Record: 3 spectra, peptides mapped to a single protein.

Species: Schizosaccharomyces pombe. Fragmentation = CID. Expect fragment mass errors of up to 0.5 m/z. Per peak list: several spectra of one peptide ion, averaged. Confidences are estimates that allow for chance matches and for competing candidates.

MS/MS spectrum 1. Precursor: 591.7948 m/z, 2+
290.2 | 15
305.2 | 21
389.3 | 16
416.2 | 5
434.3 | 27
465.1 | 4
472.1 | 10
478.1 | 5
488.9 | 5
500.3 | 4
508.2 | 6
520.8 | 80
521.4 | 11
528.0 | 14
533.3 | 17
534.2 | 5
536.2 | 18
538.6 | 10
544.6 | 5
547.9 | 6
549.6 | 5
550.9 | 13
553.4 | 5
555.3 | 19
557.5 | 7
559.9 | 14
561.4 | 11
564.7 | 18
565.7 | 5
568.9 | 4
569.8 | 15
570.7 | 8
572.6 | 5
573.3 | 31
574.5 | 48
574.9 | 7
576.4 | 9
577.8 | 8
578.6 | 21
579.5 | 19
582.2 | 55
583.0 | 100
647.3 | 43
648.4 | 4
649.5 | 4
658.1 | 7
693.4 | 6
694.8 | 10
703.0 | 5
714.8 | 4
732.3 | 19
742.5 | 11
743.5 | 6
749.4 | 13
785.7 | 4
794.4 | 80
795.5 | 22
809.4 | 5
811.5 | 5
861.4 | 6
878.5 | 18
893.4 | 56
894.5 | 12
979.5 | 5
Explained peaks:
  305.2 y3
  434.3 y4
  533.3 y5
  647.3 y6
  794.4 y7
  893.4 y8
  520.8 y9++
  290.2 b3
  389.3 b4
  536.2 b5
  749.4 b7
  878.5 b8
  979.5 b9
  416.2 y4-H2O
  732.3 b7-NH3
  861.4 b8-NH3
  583.0 p-H2O++
  534.2 y5 13C
  648.4 y6 13C
  795.5 y7 13C
  894.5 y8 13C
Candidates, best first:
- AAM(ox)VFNVETGK (99%)

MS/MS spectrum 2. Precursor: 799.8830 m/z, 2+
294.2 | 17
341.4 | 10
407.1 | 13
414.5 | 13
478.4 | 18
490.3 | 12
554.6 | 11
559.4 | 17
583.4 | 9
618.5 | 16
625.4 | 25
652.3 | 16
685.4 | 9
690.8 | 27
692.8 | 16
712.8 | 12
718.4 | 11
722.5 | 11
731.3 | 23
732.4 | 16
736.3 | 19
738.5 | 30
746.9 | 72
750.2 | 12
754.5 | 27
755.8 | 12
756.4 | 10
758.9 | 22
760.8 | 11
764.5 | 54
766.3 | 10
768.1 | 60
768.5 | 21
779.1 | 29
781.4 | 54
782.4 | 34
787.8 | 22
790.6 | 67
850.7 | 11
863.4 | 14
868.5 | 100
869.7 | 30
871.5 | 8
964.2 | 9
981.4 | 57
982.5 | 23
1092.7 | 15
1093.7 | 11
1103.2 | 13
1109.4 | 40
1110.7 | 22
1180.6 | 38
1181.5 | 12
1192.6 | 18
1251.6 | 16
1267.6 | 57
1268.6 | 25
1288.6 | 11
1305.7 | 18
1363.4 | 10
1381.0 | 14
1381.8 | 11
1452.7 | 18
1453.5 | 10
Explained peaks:
  294.2 y2
  407.1 y3
  478.4 y4
  625.4 y5
  754.5 y6
  868.5 y7
  981.4 y8
  1109.4 y9
  1180.6 y10
  1267.6 y11
  690.8 y12++
  764.5 y13++
  490.3 b5
  618.5 b6
  731.3 b7
  1192.6 b11
  1305.7 b12
  1452.7 b13
  736.3 y6-H2O
  1288.6 b12-NH3
  790.6 p-H2O++
  982.5 y8 13C
  1181.5 y10 13C
  1268.6 y11 13C
  1453.5 b13 13C
Candidates, best first:
- AM(ox)ISAQINEM(ox)ALM(ox)K (99%)

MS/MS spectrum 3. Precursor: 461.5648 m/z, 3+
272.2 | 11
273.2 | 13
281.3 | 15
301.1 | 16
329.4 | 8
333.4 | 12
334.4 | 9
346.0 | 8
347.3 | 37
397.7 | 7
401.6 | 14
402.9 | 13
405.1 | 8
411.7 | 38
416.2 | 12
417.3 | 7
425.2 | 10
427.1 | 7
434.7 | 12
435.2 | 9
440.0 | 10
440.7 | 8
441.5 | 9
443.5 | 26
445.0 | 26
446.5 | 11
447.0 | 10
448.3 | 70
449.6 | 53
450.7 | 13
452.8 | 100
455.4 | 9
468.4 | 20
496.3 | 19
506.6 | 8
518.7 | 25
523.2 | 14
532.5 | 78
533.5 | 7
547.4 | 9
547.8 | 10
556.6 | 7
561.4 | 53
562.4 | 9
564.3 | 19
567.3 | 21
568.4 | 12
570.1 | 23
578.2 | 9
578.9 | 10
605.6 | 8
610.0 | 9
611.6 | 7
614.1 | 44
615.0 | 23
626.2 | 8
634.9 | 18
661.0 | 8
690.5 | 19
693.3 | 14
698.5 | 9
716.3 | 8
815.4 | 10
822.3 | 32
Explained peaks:
  347.3 y3
  448.3 y4
  561.4 y5
  281.3 y5++
  690.5 y6
  346.0 y6++
  556.6 y9++
  272.2 b2
  435.2 b3
  564.3 b4
  693.3 b5
  822.3 b6
  411.7 b6++
  468.4 b7++
  518.7 b8++
Candidates, best first:
- DRYEEEITSLK (99%)

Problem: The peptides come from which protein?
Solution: Transcriptional repressor tup12 (tup12, Q9UUG8).

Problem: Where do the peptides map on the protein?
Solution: AMISAQINEMALMK (70-83), DRYEEEITSLK (98-108), AAMVFNVETGK (321-331).

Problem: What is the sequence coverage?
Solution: The coverage comes to 36 of 598 residues, or 6%.